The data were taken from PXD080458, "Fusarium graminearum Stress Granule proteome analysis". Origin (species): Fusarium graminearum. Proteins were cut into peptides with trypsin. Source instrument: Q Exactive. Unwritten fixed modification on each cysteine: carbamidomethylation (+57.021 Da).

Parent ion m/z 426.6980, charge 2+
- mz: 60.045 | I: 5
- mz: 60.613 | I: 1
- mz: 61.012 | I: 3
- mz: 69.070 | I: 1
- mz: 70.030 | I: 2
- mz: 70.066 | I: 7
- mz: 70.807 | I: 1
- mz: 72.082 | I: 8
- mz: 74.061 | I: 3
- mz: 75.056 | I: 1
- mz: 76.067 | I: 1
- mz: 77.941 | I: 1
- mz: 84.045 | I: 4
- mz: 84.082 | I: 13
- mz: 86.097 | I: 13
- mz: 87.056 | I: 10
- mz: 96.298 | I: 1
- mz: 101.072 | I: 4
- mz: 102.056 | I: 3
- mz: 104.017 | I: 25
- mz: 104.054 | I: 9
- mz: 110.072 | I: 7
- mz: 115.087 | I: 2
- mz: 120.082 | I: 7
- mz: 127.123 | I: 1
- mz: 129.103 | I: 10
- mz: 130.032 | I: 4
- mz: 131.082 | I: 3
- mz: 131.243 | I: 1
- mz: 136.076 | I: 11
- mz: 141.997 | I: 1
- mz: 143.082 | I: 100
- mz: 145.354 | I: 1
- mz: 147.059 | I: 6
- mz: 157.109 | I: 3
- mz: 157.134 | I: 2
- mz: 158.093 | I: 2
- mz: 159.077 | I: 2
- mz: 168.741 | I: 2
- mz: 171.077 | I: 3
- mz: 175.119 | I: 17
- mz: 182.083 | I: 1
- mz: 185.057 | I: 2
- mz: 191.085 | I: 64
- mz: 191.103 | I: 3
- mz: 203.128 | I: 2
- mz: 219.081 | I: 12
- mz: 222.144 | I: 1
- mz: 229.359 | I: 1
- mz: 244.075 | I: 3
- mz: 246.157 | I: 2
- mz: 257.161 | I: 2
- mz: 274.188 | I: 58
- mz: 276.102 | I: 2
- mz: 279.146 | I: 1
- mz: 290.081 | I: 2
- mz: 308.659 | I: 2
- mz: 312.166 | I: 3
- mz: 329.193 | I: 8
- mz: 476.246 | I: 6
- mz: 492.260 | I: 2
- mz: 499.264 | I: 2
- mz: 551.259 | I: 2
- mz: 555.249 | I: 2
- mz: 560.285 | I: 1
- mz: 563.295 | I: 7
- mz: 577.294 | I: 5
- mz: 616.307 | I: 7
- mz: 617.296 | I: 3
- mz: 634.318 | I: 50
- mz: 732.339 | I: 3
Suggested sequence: SMGTSDVR
Conf.: 0.99
Intensity explained: 47%
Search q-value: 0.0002
Neutral mass: 851.381 Da
Stretches of unproven order: S1-M2, S5-D6
Peak identities:
ion	m/z
a2	191.085
y2	274.188
y6	634.318
y1	175.119
b2	219.081
imm(M)	104.054
imm(V)	72.082
y6-H2O	616.307
y4	476.246
y5	577.294
a1	60.045
y6-NH3	617.296
imm(T)	74.061
int. GT-CO	131.082
y1-H2O	157.109
y6-H2O++	308.659
y1-NH3	158.093
y2-NH3	257.161
int. GT	159.077
b3	276.102